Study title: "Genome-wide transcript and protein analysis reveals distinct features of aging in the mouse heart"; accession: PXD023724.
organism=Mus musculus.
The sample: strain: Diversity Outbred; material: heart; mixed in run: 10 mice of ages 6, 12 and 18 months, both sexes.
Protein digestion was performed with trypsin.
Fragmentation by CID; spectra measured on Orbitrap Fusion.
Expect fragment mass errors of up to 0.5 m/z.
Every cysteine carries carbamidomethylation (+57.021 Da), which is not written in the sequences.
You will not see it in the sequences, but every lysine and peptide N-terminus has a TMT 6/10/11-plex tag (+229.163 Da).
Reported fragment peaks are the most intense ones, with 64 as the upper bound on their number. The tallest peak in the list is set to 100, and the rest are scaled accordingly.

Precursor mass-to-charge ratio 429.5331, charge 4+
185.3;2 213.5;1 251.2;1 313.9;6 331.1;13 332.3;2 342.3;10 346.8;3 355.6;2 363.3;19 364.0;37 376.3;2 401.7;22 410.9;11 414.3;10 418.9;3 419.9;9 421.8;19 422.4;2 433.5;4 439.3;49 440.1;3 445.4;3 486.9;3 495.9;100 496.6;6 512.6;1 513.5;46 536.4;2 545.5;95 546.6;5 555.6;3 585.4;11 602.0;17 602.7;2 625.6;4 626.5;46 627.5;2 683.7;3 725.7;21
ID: AIVIVLGHHLGK, probability 99%
Formula: C75[13C]8H141N19[15N]2O17
Backbone bonds with an ion: 8 of 11
Neutral mass: 1714.103 Da
Cleavage: one end was not made by the enzyme
Interpreted peaks: y2 = 433.5, y4 = 683.7, y4^2 = 342.3, y6^2 = 439.3, y7^2 = 495.9, y7^3 = 331.1, y8^2 = 545.5, y9^2 = 602.0, b2 = 414.3, b3 = 513.5, b4 = 626.5, b5 = 725.7, b6^2 = 419.9, b9^2 = 585.4, y5^2 or b6-H2O^2 = 410.9, b4 isotope = 627.5